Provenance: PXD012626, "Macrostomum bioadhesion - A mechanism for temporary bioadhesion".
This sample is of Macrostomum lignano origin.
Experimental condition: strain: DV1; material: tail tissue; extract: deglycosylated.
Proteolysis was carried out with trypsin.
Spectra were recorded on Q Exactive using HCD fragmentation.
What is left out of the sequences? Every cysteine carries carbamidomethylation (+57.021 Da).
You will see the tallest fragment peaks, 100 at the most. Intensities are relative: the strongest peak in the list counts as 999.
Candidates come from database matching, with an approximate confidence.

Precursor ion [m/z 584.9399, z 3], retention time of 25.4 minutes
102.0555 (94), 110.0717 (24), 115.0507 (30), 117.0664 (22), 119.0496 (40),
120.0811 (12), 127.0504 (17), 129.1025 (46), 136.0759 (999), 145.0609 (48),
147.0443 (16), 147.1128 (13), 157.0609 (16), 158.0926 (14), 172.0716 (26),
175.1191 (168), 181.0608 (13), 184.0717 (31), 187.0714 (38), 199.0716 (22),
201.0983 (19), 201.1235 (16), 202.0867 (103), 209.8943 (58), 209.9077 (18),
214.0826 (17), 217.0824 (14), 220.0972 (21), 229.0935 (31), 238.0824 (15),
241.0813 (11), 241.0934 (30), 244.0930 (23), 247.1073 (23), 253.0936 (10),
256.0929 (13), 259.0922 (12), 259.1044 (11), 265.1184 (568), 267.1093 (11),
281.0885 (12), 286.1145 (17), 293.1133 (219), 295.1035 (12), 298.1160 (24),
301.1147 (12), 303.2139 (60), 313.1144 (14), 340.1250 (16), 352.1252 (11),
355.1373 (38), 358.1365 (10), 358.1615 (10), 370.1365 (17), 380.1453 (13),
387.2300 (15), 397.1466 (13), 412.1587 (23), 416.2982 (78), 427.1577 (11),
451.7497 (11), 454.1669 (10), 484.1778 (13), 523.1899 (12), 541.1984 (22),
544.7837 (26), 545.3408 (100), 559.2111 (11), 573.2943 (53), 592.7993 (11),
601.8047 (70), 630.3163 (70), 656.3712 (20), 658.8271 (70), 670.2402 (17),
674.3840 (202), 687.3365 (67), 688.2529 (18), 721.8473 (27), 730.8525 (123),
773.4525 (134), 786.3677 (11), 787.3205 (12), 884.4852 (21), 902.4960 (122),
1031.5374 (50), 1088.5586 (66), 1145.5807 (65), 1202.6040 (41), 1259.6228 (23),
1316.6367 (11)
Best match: YESGGGGGGEEVEELKR
Probability: 99%
Modifications: none; Monoisotopic mass: 1751.7962 Da; Precursor mass error: +0.9 ppm; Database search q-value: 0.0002; Order not fixed by the main ion series: Y1-E2
Annotated peaks:
- immonium Y, 136.0759
- a2, 265.1184
- b2, 293.1133
- y5, 674.3840
- y1, 175.1191
- y6, 773.4525
- y15++, 730.8525
- y7, 902.4960
- y4, 545.3408
- immonium E, 102.0555
- y3, 416.2982
- y12++, 630.3163
- y11++, 601.8047
- y13++, 658.8271
- y14++, 687.3365
- y9, 1088.5586
- y10, 1145.5807
- y2, 303.2139
- y10++, 573.2943
- y8, 1031.5374
- internal-SG, 145.0609
- y11, 1202.6040
- internal-GE, 187.0714
- internal-GGGG, 229.0935
- internal-GG, 115.0507
- y15-H2O++, 721.8473
- internal-GGG, 172.0716
- y9++, 544.7837
- internal-GGE, 244.0930
- y12, 1259.6228
- internal-SG-CO, 117.0664
- internal-ES-H2O, 199.0716
- y7-H2O, 884.4852
- y5-H2O, 656.3712
- internal-SG-H2O, 127.0504
- y6++, 387.2300
- y1-NH3, 158.0926
- internal-ES, 217.0824
- b3, 380.1453
- internal-GGGE, 301.1147
- internal-EE, 259.0922
- y11-H2O++, 592.7993
- internal-SGGG, 259.1044
- y7++, 451.7497
- internal-EE-H2O, 241.0813
- y13, 1316.6367
- y16-H2O++, 786.3677
- internal-EEV, 358.1615